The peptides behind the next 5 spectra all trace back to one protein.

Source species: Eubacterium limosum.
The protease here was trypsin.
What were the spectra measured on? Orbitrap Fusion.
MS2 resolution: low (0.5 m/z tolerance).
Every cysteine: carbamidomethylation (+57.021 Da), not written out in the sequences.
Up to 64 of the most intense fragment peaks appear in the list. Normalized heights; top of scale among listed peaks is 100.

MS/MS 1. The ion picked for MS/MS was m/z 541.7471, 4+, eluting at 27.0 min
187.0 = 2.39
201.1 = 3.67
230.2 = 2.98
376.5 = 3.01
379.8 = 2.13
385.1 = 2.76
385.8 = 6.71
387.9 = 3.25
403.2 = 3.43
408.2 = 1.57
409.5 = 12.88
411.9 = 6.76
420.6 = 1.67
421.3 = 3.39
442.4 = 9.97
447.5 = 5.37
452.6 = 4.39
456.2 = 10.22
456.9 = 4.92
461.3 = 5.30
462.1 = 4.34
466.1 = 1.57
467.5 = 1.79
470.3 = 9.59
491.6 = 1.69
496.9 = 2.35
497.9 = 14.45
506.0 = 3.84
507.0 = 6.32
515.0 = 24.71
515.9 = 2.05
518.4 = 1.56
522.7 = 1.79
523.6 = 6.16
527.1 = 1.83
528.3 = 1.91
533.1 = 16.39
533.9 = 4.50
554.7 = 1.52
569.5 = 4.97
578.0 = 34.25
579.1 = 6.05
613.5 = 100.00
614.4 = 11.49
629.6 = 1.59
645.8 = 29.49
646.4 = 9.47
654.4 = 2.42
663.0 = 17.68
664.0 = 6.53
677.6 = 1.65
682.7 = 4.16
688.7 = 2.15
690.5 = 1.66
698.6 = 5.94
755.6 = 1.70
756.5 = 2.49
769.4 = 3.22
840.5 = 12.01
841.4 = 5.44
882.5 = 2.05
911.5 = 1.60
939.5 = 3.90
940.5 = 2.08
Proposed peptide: TQSHEADAVACGYWHLYR
Match confidence: 99%
Assigned peaks: b2 at 230.2, y9^3 at 409.5, y10^3 at 442.4, b9^2 at 470.3, y7^2 at 497.9, b10^2 at 506.0, y8^2 at 578.0, y9^2 at 613.5, y16^3 at 645.8, y10^2 at 663.0, y11^2 at 698.6, b7 at 769.4, b8 at 840.5, b8 isotope at 841.4, b9 at 939.5, b9 isotope at 940.5

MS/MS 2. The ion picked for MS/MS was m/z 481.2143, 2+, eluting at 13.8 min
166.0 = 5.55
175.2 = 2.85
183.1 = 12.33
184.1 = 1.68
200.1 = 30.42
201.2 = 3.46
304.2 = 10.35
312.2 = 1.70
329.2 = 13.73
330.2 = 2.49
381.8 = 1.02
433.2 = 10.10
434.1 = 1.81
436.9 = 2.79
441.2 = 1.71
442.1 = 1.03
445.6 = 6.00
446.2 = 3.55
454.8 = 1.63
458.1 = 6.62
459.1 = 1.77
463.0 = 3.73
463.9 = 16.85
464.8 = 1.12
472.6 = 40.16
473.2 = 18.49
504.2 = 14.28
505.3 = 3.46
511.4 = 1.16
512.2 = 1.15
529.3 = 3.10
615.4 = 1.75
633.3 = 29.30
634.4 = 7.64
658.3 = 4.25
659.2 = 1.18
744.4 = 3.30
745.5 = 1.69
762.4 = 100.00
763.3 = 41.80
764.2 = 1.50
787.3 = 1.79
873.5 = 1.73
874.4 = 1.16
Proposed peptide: AQEEAEER
Match confidence: 99%
Assigned peaks: y1 at 175.2, b2-17 at 183.1, b2 at 200.1, y2 at 304.2, b3 at 329.2, y3 at 433.2, y3 isotope at 434.1, b4 at 458.1, b4 isotope at 459.1, precursor-18^2 at 472.6, y4 at 504.2, y4 isotope at 505.3, b5 at 529.3, y5 at 633.3, y5 isotope at 634.4, b6 at 658.3, b6 isotope at 659.2, y6-18 at 744.4, y6-18 isotope at 745.5, y6 at 762.4, y6 isotope at 763.3, b7 at 787.3

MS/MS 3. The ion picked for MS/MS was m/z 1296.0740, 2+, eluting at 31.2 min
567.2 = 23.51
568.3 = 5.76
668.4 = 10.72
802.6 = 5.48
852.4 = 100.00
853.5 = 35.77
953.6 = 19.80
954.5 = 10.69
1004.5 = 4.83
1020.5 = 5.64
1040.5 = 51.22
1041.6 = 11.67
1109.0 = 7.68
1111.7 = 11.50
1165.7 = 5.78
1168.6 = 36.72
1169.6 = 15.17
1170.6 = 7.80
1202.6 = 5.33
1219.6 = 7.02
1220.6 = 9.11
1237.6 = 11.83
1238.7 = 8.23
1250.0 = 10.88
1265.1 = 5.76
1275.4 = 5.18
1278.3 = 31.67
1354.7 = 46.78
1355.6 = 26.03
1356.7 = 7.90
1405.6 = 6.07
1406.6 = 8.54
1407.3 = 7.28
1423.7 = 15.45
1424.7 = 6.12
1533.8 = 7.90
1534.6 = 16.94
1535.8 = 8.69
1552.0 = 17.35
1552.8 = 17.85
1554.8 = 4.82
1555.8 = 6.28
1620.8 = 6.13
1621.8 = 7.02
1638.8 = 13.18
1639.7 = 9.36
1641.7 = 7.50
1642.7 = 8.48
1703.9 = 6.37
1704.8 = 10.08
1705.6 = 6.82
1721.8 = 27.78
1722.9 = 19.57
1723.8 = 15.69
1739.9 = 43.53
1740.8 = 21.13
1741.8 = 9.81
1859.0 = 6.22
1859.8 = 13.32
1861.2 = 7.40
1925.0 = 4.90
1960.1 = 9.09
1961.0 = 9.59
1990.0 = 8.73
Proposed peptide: MMIANATGCSSIWGASTPSTPYCK
Match confidence: 99%
Assigned peaks: y4 at 567.2, y4 isotope at 568.3, y5 at 668.4, y7 at 852.4, y7 isotope at 853.5, y8 at 953.6, y8 isotope at 954.5, b10-17 at 1020.5, y9 at 1040.5, y9 isotope at 1041.6, y10 at 1111.7, y11 at 1168.6, y11 isotope at 1169.6, b12-18 at 1219.6, b12-17 at 1220.6, b12 at 1237.6, b12 isotope at 1238.7, y12 at 1354.7, y12 isotope at 1355.6, b13-18 at 1405.6, b13-17 at 1406.6, b13 at 1423.7, b13 isotope at 1424.7, b15-18 at 1533.8, b15-17 at 1534.6, b15-17 isotope at 1535.8, y14 at 1554.8, b16-18 at 1620.8, b16-17 at 1621.8, b16 at 1638.8, b16 isotope at 1639.7, y15 at 1641.7, y15 isotope at 1642.7, b17-18 at 1721.8, b17-18 isotope at 1722.9, b17 at 1739.9, b17 isotope at 1740.8, y17 at 1859.0, y18 at 1960.1, y18 isotope at 1961.0

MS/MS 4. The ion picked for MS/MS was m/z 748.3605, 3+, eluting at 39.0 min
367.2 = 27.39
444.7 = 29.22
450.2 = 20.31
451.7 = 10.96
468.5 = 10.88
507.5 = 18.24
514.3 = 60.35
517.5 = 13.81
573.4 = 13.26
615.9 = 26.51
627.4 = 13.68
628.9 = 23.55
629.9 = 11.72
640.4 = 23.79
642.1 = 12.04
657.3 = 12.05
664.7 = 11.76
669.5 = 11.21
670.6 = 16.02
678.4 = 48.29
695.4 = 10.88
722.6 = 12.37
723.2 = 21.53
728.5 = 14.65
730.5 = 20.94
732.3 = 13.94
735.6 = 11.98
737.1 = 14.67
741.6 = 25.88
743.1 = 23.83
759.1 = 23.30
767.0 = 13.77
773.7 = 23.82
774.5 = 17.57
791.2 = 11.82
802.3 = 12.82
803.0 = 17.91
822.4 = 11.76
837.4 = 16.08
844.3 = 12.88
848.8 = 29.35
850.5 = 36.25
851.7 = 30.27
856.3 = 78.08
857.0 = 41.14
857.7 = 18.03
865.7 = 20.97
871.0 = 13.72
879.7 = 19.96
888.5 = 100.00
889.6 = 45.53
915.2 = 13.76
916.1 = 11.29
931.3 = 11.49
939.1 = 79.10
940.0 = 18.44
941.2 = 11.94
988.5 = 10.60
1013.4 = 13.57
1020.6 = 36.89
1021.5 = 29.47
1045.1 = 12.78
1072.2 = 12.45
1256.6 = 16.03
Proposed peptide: EPGALGDPLYQDVCTIFYGK
Match confidence: 99%
Assigned peaks: y3 at 367.2, b5-18 at 450.2, b5 at 468.5, b10^2 at 507.5, y4 at 514.3, y10^2 at 615.9, y5 at 627.4, b12^2 at 628.9, b7 at 640.4, b13-18^2 at 669.5, b13^2 at 678.4, y6 at 728.5, b9 at 850.5, b16-18^2 at 856.3, b16^2 at 865.7, y7 at 888.5, y7 isotope at 889.6, b17^2 at 939.1, b10 at 1013.4, b18^2 at 1020.6, b12 at 1256.6

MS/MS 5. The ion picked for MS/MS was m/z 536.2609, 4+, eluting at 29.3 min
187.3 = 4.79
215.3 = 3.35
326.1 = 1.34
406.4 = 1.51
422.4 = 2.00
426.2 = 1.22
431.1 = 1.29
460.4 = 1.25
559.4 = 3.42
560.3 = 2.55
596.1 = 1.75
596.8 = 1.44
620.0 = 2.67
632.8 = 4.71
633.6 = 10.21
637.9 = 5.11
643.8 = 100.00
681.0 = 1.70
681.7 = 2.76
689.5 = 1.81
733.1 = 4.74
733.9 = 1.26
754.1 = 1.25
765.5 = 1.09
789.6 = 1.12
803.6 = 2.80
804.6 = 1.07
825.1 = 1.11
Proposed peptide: TLAAHALSIFGDHGDVMACR
Match confidence: 99%
Assigned peaks: a2 at 187.3, b2 at 215.3, y10^2 at 559.4, y17^3 at 620.0, y11^2 at 632.8, y13^2 at 733.1, b16^2 at 803.6

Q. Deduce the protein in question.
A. Pyruvate:ferredoxin oxidoreductase (nifJ, A0AAC9W427).

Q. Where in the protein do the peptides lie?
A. TLAAHALSIFGDHGDVMACR (115-134), EPGALGDPLYQDVCTIFYGK (332-351), MMIANATGCSSIWGASTPSTPYCK (833-856), TQSHEADAVACGYWHLYR (1089-1106), AQEEAEER (1159-1166).

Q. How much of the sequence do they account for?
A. The sequence coverage is 90 of 1178 residues, equal to 8%.